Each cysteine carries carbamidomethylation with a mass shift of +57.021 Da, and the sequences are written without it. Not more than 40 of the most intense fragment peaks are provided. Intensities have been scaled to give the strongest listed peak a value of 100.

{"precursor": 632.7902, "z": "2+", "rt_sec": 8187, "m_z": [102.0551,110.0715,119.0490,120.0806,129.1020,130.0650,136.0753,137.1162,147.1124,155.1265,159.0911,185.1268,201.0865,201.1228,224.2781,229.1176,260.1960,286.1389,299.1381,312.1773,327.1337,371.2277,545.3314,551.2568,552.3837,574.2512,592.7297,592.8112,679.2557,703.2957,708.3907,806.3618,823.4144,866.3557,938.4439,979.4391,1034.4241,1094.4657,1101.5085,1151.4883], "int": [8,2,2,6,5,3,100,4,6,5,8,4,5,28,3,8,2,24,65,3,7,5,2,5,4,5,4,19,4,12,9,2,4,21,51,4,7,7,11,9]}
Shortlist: {"YYN(+0.98)DYGDIIK": "very strong, 99%"}
Elemental formula: C59H81N11O20 | Theoretical neutral mass: 1263.5659 Da | Precursor mass error: -0.1 ppm | Share of listed intensity explained: 68% | Bonds covered: 7 of 9 | Stretches of unproven order: G6-I8
Annotated peaks: [(129.1020, "y1-H2O"), (136.0753, "Y immonium"), (147.1124, "y1"), (201.1228, "int(DI-CO)"), (229.1176, "int(DI)"), (260.1960, "y2"), (286.1389, "int(GDI)"), (299.1381, "a2"), (327.1337, "b2"), (545.3314, "y5"), (551.2568, "y9 2+"), (708.3907, "y6"), (823.4144, "y7"), (938.4439, "y8"), (1101.5085, "y9")]

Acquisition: Sampled organism(s): Homo sapiens. Sample details: material: cells; strain: 143B.TK- and its rho0 derivative (mixed); method: SILAC labelling, Q Exactive; silac mix: rho0 cells versus parental 143B.TK- cells; fraction: pH 3. Protease for the digest: trypsin. The peptide ions were fragmented by HCD.